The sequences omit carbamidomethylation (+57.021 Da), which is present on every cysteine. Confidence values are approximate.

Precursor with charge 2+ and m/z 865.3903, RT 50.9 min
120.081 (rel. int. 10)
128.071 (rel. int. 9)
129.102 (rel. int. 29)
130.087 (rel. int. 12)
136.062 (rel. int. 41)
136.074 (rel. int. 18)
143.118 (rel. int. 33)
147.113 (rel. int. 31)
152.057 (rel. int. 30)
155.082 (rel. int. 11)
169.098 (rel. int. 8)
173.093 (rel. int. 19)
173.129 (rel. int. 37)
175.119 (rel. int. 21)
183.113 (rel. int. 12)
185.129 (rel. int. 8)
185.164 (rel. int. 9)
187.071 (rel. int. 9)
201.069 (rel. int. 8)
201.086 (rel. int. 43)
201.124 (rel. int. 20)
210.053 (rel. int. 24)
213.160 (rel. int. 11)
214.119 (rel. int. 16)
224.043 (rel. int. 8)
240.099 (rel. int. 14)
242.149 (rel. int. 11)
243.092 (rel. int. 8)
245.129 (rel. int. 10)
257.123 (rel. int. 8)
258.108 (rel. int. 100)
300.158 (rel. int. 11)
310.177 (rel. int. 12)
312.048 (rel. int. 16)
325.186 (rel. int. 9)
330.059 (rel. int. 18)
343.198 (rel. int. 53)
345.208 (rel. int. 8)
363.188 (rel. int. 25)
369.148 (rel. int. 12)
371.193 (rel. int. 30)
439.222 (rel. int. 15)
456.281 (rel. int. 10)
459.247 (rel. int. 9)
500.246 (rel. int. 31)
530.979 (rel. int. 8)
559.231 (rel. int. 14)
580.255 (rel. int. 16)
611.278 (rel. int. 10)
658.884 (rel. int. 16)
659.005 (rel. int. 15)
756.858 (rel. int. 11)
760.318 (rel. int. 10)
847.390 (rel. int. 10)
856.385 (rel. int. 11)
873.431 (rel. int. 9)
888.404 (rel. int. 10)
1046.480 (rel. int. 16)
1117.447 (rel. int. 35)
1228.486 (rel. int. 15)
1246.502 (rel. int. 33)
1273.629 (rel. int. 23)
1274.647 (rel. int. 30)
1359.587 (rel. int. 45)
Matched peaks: y1 147.113, y3 363.188, y4 500.246, y6 760.318, y9 1117.447, y9^2+ 559.231, y10 1246.502, y11 1359.587, b2 201.086, b3 258.108, b4 371.193, y1-H2O 129.102, y1-NH3 130.087, y5-H2O 611.278, y10-H2O 1228.486, b3-H2O 240.099, a2 173.093, a4 343.198, precursor-H2O^2+ 856.385, int EGI 300.158
Interpretation: AEGILENDQMEHSEK
Confidence in the match: 99%
Other possibilities: none
PTMs: none
Mass error: +2.1 ppm
Protein's organism: Caenorhabditis elegans
Measured neutral mass: 1728.766 Da

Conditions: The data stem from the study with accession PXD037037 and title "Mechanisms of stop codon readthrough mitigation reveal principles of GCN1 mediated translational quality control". The study covers Caenorhabditis elegans and Homo sapiens. Digestion protease: trypsin. Spectra from Q Exactive HF, fragmentation method HCD.